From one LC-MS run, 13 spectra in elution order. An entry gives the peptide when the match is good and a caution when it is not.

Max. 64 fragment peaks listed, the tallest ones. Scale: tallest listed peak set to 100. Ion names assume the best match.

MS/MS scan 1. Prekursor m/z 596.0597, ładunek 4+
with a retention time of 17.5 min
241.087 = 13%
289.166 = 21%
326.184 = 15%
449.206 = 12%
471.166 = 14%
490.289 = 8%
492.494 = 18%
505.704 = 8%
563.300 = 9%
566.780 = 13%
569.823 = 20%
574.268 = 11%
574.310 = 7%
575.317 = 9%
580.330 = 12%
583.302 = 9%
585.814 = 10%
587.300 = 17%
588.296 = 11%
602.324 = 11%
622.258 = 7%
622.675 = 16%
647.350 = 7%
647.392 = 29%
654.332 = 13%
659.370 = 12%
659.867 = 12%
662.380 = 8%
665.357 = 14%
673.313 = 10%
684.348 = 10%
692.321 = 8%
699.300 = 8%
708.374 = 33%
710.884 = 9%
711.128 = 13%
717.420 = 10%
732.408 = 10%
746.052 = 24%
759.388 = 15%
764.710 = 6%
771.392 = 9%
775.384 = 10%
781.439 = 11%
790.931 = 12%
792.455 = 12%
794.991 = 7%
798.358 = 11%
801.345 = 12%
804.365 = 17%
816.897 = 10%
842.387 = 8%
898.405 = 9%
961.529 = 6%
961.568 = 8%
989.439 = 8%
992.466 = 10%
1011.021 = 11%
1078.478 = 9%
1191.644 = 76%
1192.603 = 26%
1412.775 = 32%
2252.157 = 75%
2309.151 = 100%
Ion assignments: no ion series assigned
Possible identities: unassigned

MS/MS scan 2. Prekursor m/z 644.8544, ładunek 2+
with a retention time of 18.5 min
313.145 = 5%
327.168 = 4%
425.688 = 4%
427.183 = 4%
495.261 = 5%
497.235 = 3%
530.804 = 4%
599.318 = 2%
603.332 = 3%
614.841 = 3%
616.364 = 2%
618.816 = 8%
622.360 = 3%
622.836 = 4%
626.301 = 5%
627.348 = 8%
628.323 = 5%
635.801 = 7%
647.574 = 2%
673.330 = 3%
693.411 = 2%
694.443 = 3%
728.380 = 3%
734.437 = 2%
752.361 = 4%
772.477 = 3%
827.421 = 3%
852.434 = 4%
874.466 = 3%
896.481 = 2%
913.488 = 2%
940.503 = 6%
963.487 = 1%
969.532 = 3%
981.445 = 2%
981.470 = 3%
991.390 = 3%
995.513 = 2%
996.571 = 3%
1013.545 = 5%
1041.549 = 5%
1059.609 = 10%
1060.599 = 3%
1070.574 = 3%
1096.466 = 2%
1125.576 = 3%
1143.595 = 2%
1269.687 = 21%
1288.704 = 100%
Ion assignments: no ion series assigned
Possible identities: not identified

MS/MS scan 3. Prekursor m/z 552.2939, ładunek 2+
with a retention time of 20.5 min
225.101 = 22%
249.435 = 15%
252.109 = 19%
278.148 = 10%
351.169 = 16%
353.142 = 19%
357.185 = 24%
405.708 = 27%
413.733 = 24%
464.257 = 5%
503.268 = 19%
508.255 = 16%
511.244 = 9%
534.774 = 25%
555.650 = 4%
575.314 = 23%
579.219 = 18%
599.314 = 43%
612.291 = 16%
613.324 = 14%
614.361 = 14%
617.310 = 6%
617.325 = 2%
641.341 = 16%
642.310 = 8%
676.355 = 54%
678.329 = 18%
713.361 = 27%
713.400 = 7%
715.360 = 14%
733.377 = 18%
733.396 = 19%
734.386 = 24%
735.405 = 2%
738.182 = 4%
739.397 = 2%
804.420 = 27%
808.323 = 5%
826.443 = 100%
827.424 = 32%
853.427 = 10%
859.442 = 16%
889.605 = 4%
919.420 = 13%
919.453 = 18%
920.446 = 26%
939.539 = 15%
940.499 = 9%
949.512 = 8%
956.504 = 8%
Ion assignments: no ion series assigned
Possible identities: none found

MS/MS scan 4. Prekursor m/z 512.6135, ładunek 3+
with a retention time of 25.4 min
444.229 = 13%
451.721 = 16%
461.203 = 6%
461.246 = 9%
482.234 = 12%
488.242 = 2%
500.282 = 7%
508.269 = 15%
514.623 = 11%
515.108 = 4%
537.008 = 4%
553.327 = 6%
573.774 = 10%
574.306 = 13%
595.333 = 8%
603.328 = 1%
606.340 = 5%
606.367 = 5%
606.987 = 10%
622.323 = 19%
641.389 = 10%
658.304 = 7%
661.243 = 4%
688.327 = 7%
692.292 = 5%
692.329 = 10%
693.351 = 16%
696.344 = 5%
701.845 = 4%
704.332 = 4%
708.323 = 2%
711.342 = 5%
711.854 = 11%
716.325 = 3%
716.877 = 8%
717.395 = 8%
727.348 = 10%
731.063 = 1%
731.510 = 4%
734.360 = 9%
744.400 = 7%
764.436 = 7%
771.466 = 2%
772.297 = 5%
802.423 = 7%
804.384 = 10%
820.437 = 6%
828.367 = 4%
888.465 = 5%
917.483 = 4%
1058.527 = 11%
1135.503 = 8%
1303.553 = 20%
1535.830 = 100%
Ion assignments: no ion series assigned
Possible identities: unknown

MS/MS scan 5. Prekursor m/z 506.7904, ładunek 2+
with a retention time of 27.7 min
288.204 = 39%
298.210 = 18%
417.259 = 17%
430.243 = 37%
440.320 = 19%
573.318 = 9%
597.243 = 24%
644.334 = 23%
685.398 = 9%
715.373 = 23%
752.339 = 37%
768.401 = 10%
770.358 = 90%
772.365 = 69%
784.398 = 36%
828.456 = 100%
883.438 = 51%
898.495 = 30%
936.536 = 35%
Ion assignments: [(430.243, "y4+"), (644.334, "y6+ +VD"), (715.373, "y7+ +A"), (828.456, "y8+ +L"), (298.210, "b3+ +ALL")]
Possible identities: {"ALLAVDPSAR": "probable, 85%"}

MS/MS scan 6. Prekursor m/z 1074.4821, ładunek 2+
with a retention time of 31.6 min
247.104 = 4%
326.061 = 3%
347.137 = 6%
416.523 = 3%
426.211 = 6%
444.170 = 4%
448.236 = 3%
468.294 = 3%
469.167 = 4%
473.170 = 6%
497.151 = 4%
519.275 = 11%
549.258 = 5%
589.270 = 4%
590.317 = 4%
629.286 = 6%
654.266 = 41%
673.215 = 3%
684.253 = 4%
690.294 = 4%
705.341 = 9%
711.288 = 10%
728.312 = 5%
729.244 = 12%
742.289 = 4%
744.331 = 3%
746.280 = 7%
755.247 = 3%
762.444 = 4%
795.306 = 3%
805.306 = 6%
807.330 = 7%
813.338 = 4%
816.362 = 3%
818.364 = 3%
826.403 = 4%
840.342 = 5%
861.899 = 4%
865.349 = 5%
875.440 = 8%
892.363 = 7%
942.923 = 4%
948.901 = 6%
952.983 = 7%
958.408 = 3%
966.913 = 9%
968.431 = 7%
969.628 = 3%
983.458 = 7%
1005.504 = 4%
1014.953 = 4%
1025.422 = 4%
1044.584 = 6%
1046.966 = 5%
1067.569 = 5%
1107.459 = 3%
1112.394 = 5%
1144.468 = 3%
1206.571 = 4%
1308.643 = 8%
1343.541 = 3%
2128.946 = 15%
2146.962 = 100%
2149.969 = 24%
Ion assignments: no ion series assigned
Possible identities: none found

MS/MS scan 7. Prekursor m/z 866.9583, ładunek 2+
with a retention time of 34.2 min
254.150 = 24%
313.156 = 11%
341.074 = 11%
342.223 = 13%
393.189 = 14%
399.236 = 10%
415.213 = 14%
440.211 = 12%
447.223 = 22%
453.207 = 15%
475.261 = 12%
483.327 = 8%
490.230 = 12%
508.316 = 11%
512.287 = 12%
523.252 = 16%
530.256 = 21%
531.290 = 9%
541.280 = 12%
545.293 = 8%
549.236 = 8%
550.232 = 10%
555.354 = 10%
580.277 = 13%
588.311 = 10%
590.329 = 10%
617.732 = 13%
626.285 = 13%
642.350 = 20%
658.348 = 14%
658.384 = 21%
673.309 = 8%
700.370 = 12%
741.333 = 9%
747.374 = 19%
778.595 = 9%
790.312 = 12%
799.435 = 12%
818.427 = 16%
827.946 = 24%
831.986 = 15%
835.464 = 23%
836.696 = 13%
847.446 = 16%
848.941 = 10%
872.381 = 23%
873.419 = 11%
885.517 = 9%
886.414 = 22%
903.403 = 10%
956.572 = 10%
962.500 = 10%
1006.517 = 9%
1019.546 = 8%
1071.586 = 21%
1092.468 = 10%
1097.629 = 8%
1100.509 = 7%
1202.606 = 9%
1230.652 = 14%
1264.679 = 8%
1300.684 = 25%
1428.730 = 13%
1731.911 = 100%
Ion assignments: no ion series assigned
Possible identities: no peptide assigned

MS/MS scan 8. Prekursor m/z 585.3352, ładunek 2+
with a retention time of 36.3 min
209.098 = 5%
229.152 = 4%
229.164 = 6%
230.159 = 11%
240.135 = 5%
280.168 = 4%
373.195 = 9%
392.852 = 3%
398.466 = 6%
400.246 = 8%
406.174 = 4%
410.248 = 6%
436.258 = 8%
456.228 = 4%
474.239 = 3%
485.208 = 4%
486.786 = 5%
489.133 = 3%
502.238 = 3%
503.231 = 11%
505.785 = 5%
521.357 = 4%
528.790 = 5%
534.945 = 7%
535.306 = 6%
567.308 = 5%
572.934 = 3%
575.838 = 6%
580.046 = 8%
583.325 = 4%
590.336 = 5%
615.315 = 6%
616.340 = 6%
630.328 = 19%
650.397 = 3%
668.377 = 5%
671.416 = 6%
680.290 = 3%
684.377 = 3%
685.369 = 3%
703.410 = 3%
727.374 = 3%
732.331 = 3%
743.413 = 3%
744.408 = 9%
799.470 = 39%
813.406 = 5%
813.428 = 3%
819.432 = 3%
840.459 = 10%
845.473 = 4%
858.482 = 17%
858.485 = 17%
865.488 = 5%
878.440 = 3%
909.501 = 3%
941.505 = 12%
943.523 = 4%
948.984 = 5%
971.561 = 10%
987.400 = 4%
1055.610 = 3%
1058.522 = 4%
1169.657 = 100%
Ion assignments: [(229.152, "y2+ +PL"), (858.482, "y7+"), (971.561, "y8+ +L"), (684.377, "b6+"), (813.406, "b7+ +E"), (941.505, "b8+ +K"), (616.340, "y5-NH3+"), (743.413, "y6-H2O+"), (840.459, "y7-H2O+"), (1169.657, "precursor+")]
Possible identities: {"TPLPQFEKPL": "likely, 65%"}

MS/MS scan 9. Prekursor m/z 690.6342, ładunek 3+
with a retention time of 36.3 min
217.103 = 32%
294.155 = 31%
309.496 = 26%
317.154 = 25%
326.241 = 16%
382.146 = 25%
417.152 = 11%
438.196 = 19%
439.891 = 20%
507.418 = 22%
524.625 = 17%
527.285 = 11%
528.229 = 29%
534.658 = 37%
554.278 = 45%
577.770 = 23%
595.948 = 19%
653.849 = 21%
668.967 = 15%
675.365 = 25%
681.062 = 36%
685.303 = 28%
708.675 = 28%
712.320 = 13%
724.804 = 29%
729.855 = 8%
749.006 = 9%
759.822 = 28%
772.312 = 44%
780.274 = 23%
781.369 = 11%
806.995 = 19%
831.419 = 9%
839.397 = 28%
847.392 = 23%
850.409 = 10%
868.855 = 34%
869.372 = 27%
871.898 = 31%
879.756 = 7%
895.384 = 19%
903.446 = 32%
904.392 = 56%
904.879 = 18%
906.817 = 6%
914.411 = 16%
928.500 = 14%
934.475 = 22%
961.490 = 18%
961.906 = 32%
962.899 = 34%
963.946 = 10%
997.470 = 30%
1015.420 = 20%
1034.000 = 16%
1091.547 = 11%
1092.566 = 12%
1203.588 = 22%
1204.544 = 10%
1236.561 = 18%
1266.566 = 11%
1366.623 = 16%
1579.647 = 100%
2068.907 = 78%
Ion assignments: no ion series assigned
Possible identities: unidentified

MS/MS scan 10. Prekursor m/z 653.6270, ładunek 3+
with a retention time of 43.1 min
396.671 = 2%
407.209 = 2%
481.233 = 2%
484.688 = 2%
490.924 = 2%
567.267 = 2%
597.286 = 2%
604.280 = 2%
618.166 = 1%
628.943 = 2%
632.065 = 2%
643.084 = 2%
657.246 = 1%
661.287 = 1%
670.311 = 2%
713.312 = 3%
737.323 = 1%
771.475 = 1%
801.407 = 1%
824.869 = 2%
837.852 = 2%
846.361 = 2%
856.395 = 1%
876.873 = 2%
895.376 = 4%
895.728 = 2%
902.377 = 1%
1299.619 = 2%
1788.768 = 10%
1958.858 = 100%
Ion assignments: no ion series assigned
Possible identities: unidentified

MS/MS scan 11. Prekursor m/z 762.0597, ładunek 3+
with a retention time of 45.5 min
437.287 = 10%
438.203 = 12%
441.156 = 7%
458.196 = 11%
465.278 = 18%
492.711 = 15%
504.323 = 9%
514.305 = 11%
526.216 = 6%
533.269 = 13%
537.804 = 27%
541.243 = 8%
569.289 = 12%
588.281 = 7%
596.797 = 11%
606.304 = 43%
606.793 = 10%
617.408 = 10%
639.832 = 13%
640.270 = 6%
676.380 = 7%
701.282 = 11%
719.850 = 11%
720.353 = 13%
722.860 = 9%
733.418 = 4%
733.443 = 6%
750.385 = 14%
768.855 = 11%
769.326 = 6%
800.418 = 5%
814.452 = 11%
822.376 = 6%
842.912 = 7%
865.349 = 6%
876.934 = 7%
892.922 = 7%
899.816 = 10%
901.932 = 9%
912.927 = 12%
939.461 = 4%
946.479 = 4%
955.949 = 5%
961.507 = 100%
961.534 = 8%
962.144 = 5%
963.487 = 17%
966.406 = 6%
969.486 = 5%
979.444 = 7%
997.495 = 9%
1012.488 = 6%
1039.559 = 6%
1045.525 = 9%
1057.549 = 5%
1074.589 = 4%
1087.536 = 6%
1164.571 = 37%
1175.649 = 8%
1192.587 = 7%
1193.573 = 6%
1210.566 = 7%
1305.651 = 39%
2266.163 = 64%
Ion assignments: no ion series assigned
Possible identities: no reliable match

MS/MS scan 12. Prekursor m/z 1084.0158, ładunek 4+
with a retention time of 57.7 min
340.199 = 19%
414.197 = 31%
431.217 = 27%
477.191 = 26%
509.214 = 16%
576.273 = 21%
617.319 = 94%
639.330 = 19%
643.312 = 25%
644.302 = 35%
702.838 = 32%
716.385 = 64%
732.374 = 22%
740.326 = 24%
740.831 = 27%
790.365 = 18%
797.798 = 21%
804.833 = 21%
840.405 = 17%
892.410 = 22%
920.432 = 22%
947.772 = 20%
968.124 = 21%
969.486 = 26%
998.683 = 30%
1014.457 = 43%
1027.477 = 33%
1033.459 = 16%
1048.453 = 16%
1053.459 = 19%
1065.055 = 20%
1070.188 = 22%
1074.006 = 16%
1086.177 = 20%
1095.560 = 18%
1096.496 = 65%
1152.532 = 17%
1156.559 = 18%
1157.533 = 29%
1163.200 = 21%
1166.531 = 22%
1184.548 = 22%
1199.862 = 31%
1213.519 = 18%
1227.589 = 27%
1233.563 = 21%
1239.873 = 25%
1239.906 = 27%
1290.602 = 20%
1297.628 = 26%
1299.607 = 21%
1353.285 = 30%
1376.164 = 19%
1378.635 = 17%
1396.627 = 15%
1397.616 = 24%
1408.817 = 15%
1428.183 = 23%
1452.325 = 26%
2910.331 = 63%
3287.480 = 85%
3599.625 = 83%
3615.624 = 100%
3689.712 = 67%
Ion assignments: no ion series assigned
Possible identities: none found

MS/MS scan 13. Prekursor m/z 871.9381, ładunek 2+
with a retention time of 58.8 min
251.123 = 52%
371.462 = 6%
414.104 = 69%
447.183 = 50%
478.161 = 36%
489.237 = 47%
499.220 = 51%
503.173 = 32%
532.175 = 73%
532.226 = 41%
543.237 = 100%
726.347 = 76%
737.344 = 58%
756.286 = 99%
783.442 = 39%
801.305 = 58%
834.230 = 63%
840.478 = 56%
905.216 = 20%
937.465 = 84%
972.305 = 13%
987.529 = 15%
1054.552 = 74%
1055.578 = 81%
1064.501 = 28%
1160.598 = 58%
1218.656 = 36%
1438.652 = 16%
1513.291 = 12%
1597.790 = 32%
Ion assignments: no ion series assigned
Possible identities: unidentified

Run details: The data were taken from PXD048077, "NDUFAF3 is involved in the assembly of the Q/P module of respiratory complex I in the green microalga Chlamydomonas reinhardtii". The sample comes from Chlamydomonas reinhardtii. Experimental condition: material: purified mitochondria; extract: immunoprecipitation eluate. Proteins were subjected to digestion with trypsin. Mass spectrometer: Q Exactive.